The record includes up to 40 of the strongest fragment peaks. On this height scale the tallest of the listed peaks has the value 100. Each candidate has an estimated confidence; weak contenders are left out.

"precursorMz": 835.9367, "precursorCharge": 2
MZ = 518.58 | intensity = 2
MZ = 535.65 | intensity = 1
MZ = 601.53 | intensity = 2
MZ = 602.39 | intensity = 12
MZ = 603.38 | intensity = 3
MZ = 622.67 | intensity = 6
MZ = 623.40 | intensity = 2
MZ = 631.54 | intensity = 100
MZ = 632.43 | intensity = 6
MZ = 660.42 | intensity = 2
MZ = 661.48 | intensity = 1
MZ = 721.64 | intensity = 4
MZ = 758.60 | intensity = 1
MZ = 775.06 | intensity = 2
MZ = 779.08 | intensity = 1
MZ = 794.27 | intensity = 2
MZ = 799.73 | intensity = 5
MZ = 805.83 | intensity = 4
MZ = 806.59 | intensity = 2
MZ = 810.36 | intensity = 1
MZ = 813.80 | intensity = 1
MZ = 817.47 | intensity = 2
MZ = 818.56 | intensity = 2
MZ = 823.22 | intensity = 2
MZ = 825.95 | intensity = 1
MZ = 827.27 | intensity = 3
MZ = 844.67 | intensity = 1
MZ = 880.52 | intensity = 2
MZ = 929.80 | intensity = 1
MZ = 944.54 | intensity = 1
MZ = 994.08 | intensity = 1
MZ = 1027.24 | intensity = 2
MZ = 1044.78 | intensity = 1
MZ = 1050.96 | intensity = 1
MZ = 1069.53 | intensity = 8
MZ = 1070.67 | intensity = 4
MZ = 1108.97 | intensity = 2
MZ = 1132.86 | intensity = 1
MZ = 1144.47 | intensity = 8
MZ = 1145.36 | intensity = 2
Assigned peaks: 602.39 y6, 880.52 y8, 631.54 y11++, 1069.53 b8, 603.38 y6 iso1, 1070.67 b8 iso1
Peptide call: FFDPKRYDLASVGR (probable)
Theoretical neutral mass: 1669.8576 Da; Error: +0.7 ppm; Bonds covered: 3 of 13; Species: Staphylococcus aureus; Observed mass: 1669.859 Da; Stretches of unproven order: F1-D3, P4-R6, Y7-D8, L9-R14

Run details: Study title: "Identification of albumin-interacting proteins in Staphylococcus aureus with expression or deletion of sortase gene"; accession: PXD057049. The sample derives from Staphylococcus aureus. The sample: genotype: wild type; treatment: albumin bait; extract: albumin pull-down. The proteins underwent trypsin digestion. The mass spectrometer used was LTQ Orbitrap Elite, with CID as the fragmentation method. Low-resolution MS/MS; allow 0.5 m/z on fragment masses.